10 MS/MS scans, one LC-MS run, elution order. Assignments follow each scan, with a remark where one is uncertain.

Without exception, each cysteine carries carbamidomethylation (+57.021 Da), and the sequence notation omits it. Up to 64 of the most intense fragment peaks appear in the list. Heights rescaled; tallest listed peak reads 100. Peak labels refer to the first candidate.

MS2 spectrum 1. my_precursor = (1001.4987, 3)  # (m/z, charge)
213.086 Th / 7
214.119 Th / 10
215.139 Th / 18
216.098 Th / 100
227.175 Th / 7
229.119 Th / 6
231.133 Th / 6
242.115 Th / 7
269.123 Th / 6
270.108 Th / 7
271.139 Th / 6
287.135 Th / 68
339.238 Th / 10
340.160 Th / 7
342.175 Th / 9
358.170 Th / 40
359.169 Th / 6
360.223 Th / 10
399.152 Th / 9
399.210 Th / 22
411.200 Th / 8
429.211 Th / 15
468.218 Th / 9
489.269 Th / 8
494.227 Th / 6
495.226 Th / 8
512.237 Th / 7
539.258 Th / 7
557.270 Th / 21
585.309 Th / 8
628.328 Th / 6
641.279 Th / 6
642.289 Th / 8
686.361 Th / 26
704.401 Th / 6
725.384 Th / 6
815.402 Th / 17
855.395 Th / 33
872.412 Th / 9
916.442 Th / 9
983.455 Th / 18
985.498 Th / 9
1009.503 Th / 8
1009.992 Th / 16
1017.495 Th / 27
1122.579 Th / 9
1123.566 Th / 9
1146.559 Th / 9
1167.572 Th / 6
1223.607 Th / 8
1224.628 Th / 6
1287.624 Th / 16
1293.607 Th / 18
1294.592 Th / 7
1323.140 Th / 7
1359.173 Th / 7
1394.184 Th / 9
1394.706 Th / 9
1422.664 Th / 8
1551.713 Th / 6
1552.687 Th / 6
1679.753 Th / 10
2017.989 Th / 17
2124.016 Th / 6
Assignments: b2 = 216.098, b3 = 287.135, b4 = 358.170, b10-NH3 = 855.395, y9 = 1017.495, y6 = 686.361, y3 = 399.210, b7 = 557.270, y11 = 1293.607, y7 = 815.402, y17 = 2017.989, y23(2+) = 1287.624, b5 = 429.211, int AAA = 214.119, y14 = 1679.753, int PLK = 339.238, b6-H2O = 468.218, y19(2+) = 1123.566, b11 = 985.498, y8 = 916.442, y10 = 1146.559, y26(2+) = 1394.184, b10 = 872.412, int QAAA = 342.175, y17(2+) = 1009.503, b5-H2O = 411.200, y12 = 1422.664, y5 = 585.309, y21(2+) = 1223.607, b4-H2O = 340.160, b3-NH3 = 270.108, b7-H2O = 539.258, y24(2+) = 1323.140, y13 = 1551.713, b3-H2O = 269.123, int QAA = 271.139, int PLKQEE = 725.384, int DI = 229.119
Sequence: SQAAAGALSDIPLKQEEFETTETSVSHR - 99%
Mods: none
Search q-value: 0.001
Organism: Taeniopygia guttata

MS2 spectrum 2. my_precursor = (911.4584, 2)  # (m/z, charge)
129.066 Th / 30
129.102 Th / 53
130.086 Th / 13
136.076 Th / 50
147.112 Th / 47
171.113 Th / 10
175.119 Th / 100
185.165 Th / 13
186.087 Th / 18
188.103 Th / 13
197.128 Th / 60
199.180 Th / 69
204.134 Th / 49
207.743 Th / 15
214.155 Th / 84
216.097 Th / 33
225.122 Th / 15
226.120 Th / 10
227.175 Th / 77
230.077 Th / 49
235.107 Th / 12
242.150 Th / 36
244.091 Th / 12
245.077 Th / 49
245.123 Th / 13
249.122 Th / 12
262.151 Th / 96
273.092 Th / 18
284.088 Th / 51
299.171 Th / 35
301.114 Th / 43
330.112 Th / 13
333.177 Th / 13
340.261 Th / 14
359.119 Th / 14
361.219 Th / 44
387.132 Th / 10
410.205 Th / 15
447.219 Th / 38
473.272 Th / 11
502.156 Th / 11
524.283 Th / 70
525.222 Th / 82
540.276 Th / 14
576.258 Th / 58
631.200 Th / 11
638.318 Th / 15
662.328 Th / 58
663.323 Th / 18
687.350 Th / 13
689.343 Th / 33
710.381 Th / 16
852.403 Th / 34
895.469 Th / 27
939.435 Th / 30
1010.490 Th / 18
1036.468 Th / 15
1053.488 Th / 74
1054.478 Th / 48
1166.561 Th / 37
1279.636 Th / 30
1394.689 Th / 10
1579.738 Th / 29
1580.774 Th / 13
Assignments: a2 = 214.155, b5-NH3 = 525.222, y9 = 1053.488, y5 = 576.258, y1-H2O = 129.102, Y immonium = 136.076, y2 = 204.134, y1 = 147.112, int GQD = 301.114, y4 = 447.219, y10 = 1166.561, b2 = 242.150, b3 = 299.171, y7 = 852.403, y6 = 689.343, y8 = 939.435, y11 = 1279.636, y14 = 1579.738, b4-NH3 = 410.205, b6-NH3 = 638.318, b2-NH3 = 225.122, y9-NH3 = 1036.468, y1-NH3 = 130.086, y3 = 333.177, y12 = 1394.689
Sequence: QLGQDLINSYIENEGK picked at isotope +1 - 99%
Mods: none
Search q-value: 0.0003
Organism: Taeniopygia guttata

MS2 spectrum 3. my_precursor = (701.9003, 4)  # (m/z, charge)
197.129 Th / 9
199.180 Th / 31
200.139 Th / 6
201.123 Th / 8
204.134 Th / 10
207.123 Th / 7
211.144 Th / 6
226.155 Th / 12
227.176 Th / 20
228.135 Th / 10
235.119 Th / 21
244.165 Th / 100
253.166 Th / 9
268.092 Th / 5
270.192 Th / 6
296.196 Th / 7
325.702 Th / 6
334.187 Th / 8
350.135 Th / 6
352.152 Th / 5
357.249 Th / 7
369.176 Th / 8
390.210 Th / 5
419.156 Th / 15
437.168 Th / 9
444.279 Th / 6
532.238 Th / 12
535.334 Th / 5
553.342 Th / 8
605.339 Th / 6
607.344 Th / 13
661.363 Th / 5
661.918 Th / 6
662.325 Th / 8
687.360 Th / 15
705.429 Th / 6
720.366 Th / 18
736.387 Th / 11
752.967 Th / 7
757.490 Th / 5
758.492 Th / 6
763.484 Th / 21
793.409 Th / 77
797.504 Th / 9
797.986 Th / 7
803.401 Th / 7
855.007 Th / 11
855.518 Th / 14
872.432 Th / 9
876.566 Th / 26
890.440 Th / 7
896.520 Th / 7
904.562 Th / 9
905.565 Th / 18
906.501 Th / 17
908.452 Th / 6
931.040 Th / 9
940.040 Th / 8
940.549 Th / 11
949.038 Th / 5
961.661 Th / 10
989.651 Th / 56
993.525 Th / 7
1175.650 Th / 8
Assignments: y2 = 244.165, y7 = 793.409, b9 = 989.651, int LL-CO = 199.180, b8 = 876.566, int PH = 235.119, b7 = 763.484, int LL = 227.176, y8 = 906.501, y5 = 607.344, y2-H2O = 226.155, b16(2+) = 855.007, b18-H2O(2+)+i = 940.549, y6 = 736.387, a9 = 961.661, int GEYS = 437.168, int PV = 197.129, b2-NH3 = 253.166, b5 = 553.342, int PHV = 334.187, b18-H2O(2+) = 940.040, int SL = 201.123, b17-H2O(2+) = 896.520, b14-H2O(2+) = 752.967, y3 = 357.249, y9 = 993.525, int PH-CO = 207.123, b12(2+) = 661.918, y4 = 444.279, b6(2+) = 325.702, int PHVSLA = 605.339, int PL = 211.144, int GEY = 350.135, b2 = 270.192, b13(2+) = 705.429, b5-H2O = 535.334, b18(2+) = 949.038
Sequence: IRPVSPLLIPHVSLADTSIGEYSIPK picked at isotope +2 - 99%
Mods: none
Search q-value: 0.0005
Organism: Taeniopygia guttata

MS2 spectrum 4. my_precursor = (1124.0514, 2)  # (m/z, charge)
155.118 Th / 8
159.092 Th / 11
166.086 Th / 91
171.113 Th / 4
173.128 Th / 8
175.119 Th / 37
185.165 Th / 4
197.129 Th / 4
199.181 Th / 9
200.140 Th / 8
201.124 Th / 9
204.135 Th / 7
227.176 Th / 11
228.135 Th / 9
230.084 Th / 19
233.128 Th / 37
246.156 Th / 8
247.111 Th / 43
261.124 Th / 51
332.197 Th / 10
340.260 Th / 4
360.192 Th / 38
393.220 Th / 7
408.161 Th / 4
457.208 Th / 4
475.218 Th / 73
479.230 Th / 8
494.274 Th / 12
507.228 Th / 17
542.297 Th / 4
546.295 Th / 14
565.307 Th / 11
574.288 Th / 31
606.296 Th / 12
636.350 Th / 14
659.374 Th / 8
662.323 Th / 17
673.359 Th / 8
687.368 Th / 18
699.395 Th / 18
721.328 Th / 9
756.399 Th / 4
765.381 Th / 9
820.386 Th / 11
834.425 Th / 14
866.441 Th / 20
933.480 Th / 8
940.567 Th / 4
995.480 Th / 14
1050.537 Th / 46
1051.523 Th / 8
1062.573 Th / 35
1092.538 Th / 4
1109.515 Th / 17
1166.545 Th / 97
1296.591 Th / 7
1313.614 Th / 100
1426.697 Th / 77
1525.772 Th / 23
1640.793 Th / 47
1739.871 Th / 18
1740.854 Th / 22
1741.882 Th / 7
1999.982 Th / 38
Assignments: y12 = 1313.614, y11 = 1166.545, y13 = 1426.697, int PYVD = 475.218, int PY = 261.124, y15 = 1640.793, b2 = 247.111, y18 = 1999.982, int PYV = 360.192, int PY-CO = 233.128, y1 = 175.119, int PYVDV = 574.288, y14 = 1525.772, y8 = 866.441, y16 = 1739.871, int PYVDVL = 687.368, b4 = 507.228, y10 = 1109.515, y6 = 636.350, y9 = 995.480, y4 = 494.274, b5 = 606.296, b7 = 820.386, y5 = 565.307, b6 = 721.328, y7 = 765.381, a4 = 479.230, b8 = 933.480, y2 = 246.156, y12-NH3 = 1296.591, y3 = 393.220, b5-CH4SO = 542.297, b7-CH4SO = 756.399, int M[+15.9949]PY = 408.161
Sequence: VM[+15.9949]PYVDVLFGNETEAATFAR picked at isotope +1 - 99%
Mods: oxidation on M2
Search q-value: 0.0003
Organism: Taeniopygia guttata

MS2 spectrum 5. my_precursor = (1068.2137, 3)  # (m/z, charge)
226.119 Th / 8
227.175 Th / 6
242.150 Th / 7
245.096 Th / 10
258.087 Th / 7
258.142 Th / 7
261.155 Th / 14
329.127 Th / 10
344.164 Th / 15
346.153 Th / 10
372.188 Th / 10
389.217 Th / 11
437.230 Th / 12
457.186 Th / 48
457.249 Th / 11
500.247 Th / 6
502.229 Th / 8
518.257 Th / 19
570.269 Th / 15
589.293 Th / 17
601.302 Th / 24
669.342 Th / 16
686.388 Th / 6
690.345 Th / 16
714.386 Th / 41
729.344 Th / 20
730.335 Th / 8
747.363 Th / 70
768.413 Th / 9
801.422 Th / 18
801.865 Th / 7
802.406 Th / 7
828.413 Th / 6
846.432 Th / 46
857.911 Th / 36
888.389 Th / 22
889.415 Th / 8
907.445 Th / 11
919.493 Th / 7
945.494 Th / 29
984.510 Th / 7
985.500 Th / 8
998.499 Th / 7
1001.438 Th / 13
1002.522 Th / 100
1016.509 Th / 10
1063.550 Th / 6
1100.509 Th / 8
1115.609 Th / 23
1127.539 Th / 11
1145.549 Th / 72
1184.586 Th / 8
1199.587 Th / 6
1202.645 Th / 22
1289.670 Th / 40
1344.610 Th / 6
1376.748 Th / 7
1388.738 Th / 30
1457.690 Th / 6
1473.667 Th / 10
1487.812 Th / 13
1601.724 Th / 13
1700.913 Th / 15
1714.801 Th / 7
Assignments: y10 = 1002.522, b12 = 1145.549, y7 = 747.363, int PCAQ = 457.186, y8 = 846.432, b7 = 714.386, y13 = 1289.670, y14 = 1388.738, y9 = 945.494, b6 = 601.302, y11 = 1115.609, y12 = 1202.645, y7-H2O = 729.344, y4 = 518.257, b8 = 801.422, y5 = 589.293, y6 = 690.345, int PCAQLV = 669.342, int PCAQL = 570.269, int PM[+15.9949]V = 344.164, y2 = 261.155, y15 = 1487.812, b16 = 1601.724, int LPM[+15.9949]V = 457.249, y3 = 389.217, b12-H2O = 1127.539, y3-NH3 = 372.188, int PCA = 329.127, int PM[+15.9949] = 245.096, b15 = 1473.667, b11 = 1016.509, y10-NH3 = 985.500, y7-NH3 = 730.335, b5 = 502.229, y10-H2O = 984.510, b11-H2O = 998.499, b3 = 258.142, int QL = 242.150, b17 = 1714.801, a7 = 686.388, y8-H2O = 828.413, y4-H2O = 500.247
Sequence: SGLPM[+15.9949]VLSGSAEPCAQLVVSSIGVVGTAEQNK picked at isotope +1 - 95%
Mods: oxidation on M5
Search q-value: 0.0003

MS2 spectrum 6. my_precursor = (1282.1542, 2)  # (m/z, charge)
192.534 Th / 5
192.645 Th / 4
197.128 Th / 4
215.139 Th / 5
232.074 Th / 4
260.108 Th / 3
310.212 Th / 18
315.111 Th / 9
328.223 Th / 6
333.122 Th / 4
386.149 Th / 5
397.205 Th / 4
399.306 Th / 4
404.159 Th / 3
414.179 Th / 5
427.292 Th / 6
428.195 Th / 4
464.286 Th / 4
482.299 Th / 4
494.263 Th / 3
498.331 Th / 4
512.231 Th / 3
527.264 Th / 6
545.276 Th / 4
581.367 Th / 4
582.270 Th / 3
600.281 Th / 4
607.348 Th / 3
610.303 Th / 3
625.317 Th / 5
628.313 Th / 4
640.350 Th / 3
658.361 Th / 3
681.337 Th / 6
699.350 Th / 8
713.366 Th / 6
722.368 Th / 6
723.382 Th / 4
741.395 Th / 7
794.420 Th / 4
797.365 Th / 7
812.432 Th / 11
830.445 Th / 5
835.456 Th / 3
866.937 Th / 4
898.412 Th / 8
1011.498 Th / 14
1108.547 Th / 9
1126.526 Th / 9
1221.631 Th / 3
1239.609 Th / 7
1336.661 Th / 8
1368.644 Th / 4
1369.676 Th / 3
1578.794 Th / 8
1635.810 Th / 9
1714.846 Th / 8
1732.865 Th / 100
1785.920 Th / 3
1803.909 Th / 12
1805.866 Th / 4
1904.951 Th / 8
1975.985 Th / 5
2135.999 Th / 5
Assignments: y16 = 1732.865, b3-H2O = 310.212, y9 = 1011.498, y17 = 1803.909, b8-H2O = 812.432, y10 = 1126.526, int CAT-H2O = 315.111, y15 = 1635.810, y18 = 1904.951, y8 = 898.412, y14 = 1578.794, y16-H2O = 1714.846, y11 = 1239.609, y7 = 797.365, b7-H2O = 741.395, b3 = 328.223, b4 = 427.292, b2 = 215.139, y19 = 1975.985, y20 = 2135.999, b8 = 830.445, y5 = 625.317, y16(2+) = 866.937, y12 = 1368.644, int CAT = 333.122, y3 = 397.205, int CA = 232.074, b2-H2O = 197.128, int PGPLE = 494.263, b6-H2O = 640.350, int PGPLEL = 607.348, y4 = 512.231, b6 = 658.361, int CATA = 404.159, int VC = 260.108
Sequence: LTLVCATAPGPLELDLTGDLDSYK picked at isotope +1 - 99%
Mods: only the fixed ones
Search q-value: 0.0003
Organism: Taeniopygia guttata

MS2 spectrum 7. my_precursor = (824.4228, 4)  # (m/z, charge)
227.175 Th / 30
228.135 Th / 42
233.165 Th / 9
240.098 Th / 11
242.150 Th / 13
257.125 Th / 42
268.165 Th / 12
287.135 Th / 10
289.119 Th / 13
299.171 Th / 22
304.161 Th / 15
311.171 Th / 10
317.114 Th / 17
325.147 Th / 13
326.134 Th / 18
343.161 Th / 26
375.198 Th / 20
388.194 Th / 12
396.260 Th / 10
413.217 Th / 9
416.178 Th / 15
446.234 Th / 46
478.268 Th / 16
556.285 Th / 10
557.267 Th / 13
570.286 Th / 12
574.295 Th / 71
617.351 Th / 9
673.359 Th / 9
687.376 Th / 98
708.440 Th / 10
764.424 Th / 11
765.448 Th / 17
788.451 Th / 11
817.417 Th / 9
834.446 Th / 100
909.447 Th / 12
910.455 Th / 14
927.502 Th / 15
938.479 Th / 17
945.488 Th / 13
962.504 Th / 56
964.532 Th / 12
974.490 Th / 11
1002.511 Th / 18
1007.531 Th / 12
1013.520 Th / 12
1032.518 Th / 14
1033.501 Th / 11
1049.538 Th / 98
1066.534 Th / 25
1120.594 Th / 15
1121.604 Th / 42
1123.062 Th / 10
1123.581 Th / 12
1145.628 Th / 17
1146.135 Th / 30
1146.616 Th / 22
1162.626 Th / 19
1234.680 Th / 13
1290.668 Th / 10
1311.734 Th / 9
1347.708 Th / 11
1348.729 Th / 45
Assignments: y7 = 834.446, y9 = 1049.538, y6 = 687.376, y5 = 574.295, y8 = 962.504, y4 = 446.234, b3 = 257.125, b20(2+) = 1066.534, y3 = 375.198, y10 = 1162.626, b19(2+) = 1002.511, y2 = 304.161, y9-NH3 = 1032.518, int IQ = 242.150, y5-NH3 = 557.267, y8-NH3 = 945.488, int APV = 268.165, b3-NH3 = 240.098, y11 = 1290.668, int PVAK = 396.260, y5-H2O = 556.285, b21(2+) = 1123.062, y2-NH3 = 287.135, y7-NH3 = 817.417
Sequence: GQAPVAKIQASAM[+15.9949]AFKQMEQISQFLQAAER picked at isotope +1 - 80%

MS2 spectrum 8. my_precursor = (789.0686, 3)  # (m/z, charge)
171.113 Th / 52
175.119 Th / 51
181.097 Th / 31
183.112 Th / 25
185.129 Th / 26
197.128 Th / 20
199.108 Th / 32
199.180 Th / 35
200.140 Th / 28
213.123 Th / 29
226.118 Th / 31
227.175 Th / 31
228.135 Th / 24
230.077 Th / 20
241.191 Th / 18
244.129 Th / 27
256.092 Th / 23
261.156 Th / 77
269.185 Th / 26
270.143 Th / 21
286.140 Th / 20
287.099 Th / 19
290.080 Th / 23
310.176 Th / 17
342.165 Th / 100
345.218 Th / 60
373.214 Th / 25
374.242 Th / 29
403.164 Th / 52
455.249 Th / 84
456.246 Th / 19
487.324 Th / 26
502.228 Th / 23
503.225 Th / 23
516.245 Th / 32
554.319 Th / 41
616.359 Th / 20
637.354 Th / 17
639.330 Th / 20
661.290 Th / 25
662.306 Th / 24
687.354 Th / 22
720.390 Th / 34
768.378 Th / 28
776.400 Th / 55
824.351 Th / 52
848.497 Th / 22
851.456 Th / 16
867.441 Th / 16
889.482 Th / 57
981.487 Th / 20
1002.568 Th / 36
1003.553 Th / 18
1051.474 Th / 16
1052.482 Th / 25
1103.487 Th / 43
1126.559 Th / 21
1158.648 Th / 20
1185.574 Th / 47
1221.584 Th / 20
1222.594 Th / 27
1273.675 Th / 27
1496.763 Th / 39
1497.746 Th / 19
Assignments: y2 = 261.156, y7 = 889.482, y6 = 776.400, int LCE = 403.164, b2 = 171.113, y8 = 1002.568, int ILCE = 516.245, y3 = 374.242, y2-NH3 = 244.129, y11 = 1273.675, y4 = 487.324, y5 = 616.359, y10 = 1158.648, b3 = 286.140, int GDN = 287.099, y11(2+) = 637.354
Sequence: IGDNFMDGLKDGVILCELINK picked at isotope +1 - 75%; or IGDN[+0.9840]FMDGLKDGVILCELINK - 20%
Organism: Taeniopygia guttata

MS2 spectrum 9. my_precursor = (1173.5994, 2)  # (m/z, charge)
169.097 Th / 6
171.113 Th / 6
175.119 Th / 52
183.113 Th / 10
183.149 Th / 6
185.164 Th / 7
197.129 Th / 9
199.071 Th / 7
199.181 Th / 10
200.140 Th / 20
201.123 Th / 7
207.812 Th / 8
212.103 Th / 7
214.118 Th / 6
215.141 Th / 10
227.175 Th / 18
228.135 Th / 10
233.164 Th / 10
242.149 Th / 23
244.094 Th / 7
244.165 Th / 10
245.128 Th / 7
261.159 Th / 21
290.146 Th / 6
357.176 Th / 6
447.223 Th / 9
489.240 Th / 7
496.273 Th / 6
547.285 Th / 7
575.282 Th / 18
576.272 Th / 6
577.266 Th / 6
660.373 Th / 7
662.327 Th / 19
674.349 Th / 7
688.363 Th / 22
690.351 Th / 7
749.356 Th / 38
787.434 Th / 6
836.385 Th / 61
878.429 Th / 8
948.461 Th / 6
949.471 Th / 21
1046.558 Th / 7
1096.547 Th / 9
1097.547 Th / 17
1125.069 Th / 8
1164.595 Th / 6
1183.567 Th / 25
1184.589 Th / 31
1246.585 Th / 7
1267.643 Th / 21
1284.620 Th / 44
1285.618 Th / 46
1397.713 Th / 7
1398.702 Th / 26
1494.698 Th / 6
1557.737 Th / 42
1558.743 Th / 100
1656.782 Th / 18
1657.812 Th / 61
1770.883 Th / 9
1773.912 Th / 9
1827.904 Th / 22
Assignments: y13+i = 1558.743, y7 = 836.385, y1 = 175.119, y11+i = 1285.618, y11 = 1284.620, y13 = 1557.737, y6 = 749.356, y10 = 1183.567, int AGL = 242.149, b7 = 688.363, y8 = 949.471, b2 = 261.159, b6 = 575.282, y9+i = 1097.547, a2 = 233.164, y9 = 1096.547, b4 = 447.223, a7 = 660.373, y12-H2O(2+) = 690.351, y12 = 1397.713, int DAG = 244.094, a6 = 547.285, y4 = 489.240, int DAGL = 357.176, b8 = 787.434, y2 = 290.146
Sequence: LFADAGLVCITSFISPYAQDR picked at isotope +2 - 90%
Mods: only the fixed ones
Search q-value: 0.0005
Organism: Taeniopygia guttata

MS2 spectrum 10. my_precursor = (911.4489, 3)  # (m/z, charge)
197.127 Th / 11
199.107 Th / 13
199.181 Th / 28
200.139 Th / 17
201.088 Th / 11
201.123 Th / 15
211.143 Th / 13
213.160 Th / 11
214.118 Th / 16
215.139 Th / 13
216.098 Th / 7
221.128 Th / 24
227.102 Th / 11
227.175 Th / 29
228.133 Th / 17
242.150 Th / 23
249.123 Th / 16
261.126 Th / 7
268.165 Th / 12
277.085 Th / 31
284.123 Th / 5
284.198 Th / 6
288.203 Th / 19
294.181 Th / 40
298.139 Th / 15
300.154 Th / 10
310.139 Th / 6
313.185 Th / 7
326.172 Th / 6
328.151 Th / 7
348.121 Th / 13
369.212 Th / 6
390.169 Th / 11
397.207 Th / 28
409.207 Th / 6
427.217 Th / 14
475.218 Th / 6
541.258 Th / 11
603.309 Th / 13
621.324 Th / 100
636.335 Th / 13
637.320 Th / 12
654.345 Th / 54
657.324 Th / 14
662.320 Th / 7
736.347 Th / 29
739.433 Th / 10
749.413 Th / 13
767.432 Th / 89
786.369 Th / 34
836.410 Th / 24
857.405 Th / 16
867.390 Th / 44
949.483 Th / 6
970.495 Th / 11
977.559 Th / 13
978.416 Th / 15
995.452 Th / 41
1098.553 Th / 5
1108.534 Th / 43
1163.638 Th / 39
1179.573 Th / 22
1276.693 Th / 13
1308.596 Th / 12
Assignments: y5 = 621.324, b7 = 767.432, b6 = 654.345, y7 = 867.390, y9 = 1108.534, y8 = 995.452, y2 = 294.181, b11 = 1163.638, int M[+15.9949]E = 277.085, y6 = 736.347, int PLGE = 397.207, int LQ = 242.150, y10 = 1179.573, int IN = 228.133, int IN-CO = 200.139, int SI = 201.123, y8-NH3 = 978.416, b4 = 427.217, int PLGELM[+15.9949] = 657.324, int M[+15.9949]EA = 348.121, int PT = 199.107, b12 = 1276.693, b6-H2O = 636.335, b2 = 211.143, y5-H2O = 603.309, b9 = 977.559, b7-H2O = 749.413, y11 = 1308.596, int PLG = 268.165, b6-NH3 = 637.320, int ELM[+15.9949] = 390.169, int EA = 201.088, int PESIN = 541.258, int PE = 227.102, int LGE = 300.154, a7 = 739.433, int LM[+15.9949] = 261.126, int PTE = 328.151, int ALQ = 313.185, b4-H2O = 409.207, int PTE-H2O = 310.139, int PTEF = 475.218
Sequence: IPESINIPLGELM[+15.9949]EALQMDPTEFK picked at isotope +1 - 90%
Mods: oxidation on M13
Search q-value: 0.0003
Organism: Taeniopygia guttata

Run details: Organism(s): Taeniopygia guttata. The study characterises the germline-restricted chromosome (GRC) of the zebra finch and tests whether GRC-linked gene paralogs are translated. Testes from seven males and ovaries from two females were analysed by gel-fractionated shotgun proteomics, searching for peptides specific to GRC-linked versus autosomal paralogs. The peptides result from digestion with trypsin. Which instrument and fragmentation? Q Exactive and HCD.